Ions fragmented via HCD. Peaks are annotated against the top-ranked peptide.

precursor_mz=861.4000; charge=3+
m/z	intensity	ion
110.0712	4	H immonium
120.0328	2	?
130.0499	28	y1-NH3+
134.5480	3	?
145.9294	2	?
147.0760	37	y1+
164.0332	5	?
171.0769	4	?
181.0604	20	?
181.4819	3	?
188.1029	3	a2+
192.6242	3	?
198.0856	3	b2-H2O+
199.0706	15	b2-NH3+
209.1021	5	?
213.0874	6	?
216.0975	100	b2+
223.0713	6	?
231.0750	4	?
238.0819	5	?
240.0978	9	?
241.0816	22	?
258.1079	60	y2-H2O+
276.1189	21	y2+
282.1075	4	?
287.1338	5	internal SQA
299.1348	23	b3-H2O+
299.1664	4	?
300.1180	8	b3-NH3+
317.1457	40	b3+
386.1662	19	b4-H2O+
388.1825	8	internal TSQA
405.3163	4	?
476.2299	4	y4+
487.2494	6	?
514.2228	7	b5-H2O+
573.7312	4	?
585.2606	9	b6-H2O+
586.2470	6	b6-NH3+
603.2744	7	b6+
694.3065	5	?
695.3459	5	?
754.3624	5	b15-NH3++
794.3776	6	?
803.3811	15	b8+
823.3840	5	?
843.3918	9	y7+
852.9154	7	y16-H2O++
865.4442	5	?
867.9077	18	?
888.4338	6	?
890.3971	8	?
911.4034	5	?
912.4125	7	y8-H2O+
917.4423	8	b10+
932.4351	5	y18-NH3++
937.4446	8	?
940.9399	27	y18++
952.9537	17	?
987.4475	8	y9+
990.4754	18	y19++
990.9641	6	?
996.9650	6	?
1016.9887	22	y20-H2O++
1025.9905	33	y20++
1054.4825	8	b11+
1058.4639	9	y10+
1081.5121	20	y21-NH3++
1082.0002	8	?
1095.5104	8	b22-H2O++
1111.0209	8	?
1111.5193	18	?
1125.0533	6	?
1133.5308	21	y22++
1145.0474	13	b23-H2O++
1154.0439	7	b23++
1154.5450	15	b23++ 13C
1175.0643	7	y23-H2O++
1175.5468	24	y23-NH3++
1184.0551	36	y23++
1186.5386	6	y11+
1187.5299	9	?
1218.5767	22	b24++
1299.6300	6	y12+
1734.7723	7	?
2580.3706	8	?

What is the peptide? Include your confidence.
SQTSQAVTGGHTQIQAGSHTETVEQ, high